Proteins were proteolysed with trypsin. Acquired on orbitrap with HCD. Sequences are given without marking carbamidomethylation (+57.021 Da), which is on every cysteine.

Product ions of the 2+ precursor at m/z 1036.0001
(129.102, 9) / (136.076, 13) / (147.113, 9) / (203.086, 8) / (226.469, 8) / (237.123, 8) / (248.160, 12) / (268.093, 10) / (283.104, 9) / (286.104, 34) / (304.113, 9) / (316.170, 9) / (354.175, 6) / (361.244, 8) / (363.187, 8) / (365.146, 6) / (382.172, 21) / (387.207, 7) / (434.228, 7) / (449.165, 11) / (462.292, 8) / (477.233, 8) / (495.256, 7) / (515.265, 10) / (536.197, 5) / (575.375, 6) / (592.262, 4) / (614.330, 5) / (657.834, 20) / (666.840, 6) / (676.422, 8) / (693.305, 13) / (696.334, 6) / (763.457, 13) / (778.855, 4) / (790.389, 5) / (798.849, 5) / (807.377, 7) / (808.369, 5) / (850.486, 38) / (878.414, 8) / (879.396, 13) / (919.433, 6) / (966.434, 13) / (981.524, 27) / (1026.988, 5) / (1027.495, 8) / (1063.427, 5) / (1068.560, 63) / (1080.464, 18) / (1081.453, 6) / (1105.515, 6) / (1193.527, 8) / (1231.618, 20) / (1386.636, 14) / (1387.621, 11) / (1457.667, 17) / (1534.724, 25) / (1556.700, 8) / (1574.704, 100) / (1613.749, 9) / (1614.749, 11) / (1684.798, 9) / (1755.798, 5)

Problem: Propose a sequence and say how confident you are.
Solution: AMIAAGVAGSHWEDQLASEK [high, 99%]

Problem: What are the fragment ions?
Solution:
y1: 147.113
y3: 363.187
y4: 434.228
y7: 790.389
y8: 919.433
y9: 1105.515
y12: 1386.636
y13: 1457.667
y14^2+: 778.855
y15: 1613.749
y15^2+: 807.377
y16: 1684.798
y17: 1755.798
y17^2+: 878.414
b2: 203.086
b3: 316.170
b4: 387.207
b6: 515.265
b7: 614.330
y1-H2O: 129.102
p-H2O^2+: 1026.988
p-NH3^2+: 1027.495
y15 isotope: 1614.749

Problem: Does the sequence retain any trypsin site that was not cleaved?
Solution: There are none.

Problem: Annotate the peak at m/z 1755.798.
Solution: The ion at m/z 1755.798 is y17, corresponding to the last 17 residues (AAGVAGSHWEDQLASEK), charge 1+.